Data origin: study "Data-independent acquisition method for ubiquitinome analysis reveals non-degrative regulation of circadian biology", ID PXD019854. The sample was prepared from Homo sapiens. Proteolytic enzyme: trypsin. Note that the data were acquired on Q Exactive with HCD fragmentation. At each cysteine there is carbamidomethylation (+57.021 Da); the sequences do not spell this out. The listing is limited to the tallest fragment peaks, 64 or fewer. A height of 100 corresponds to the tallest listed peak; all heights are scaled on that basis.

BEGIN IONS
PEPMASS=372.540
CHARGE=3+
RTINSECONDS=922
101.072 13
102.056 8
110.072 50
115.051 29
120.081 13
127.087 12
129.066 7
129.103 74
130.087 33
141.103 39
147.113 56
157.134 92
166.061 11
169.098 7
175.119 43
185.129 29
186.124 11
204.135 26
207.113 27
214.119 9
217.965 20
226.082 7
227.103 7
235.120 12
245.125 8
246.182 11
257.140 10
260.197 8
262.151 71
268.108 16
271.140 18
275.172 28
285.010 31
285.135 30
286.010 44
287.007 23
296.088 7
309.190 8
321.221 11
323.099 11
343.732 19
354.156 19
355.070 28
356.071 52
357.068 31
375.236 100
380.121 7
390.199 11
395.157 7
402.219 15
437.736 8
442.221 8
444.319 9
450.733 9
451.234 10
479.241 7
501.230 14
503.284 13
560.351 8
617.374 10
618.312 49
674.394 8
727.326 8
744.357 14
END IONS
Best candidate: QIAEGEK(+114.04)VK, 85%
Modifications: a diglycine remnant of ubiquitin on K7
Bond coverage: 6 of 8
Source protein: Flotillin-2 (FLOT2, Q14254)
Protein positions: 299-307
Organism: Homo sapiens
Specificity: one end was not made by the enzyme
Residues whose order the peaks leave open: Q1-I2, E6-K7
Ions assigned: 101.072 [a1], 102.056 [immonium E], 129.103 [y1-H2O], 130.087 [y1-NH3], 147.113 [y1], 246.182 [y2], 309.190 [y4++], 402.219 [y6++], 437.736 [y7++], 442.221 [b4], 617.374 [y4], 674.394 [y5]